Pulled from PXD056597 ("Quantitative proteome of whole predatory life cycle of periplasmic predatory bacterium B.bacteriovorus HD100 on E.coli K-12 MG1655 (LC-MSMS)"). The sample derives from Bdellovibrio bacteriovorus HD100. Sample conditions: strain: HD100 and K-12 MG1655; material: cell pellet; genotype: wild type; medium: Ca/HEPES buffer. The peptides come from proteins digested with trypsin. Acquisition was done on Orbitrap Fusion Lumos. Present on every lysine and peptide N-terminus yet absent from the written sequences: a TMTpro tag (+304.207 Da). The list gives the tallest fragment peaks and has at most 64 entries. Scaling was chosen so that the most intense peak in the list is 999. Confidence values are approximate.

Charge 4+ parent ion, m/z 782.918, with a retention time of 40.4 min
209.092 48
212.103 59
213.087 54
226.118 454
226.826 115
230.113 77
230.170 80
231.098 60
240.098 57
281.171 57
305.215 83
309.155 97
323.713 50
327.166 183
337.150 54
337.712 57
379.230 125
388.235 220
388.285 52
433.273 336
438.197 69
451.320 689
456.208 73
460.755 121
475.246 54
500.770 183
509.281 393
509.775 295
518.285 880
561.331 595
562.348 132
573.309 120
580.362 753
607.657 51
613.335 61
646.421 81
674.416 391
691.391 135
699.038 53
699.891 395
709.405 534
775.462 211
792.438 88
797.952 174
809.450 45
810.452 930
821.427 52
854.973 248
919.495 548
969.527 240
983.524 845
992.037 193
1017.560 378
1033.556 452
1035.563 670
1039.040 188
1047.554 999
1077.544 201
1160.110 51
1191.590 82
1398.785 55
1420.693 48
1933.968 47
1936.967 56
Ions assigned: 451.320 (y1 +K), 580.362 (y2 +E), 709.405 (y3 +E), 810.452 (y4 +T), 1035.563 (y6 +PQ), 518.285 (y6²⁺), 433.273 (b1 +Q), 561.331 (b2 +Q), 674.416 (b3 +I), 775.462 (b4 +T), 1017.560 (b6 +QN), 1398.785 (b9 +PQR), 699.891 (b9²⁺), 797.952 (b11²⁺ +PV), 854.973 (b12²⁺ +N), 919.495 (b13²⁺ +E), 983.524 (b14²⁺ +Q), 1047.554 (b15²⁺ +Q), 1160.110 (b17²⁺ +PQ), 562.348 (y2-H2O), 691.391 (y3-H2O), 792.438 (y4-H2O), 460.755 (y5-H2O²⁺), 509.281 (y6-H2O²⁺), 509.775 (y6-NH3²⁺), 573.309 (y7-H2O²⁺), 1039.040 (b15-NH3²⁺), 646.421 (a3), 212.103 (internal NP), 213.087 (internal TE-H2O), 226.118 (internal PQ), 230.113 (internal TQ), 231.098 (internal TE), 309.155 (internal PQT-H2O), 327.166 (internal PQT), 456.208 (internal PQTE), 305.215 (tag ion)
Putative IDs:
  QQITQNPQRPVNEQQPQTEEK - 99%
Formula: C120[13C]14H220N36[15N]4O45
Explained intensity: 82%
Bond coverage: 15 of 20
Protein: Sec-independent protein translocase protein TatA (tatA, Q6MK41)
Organism: Bdellovibrio bacteriovorus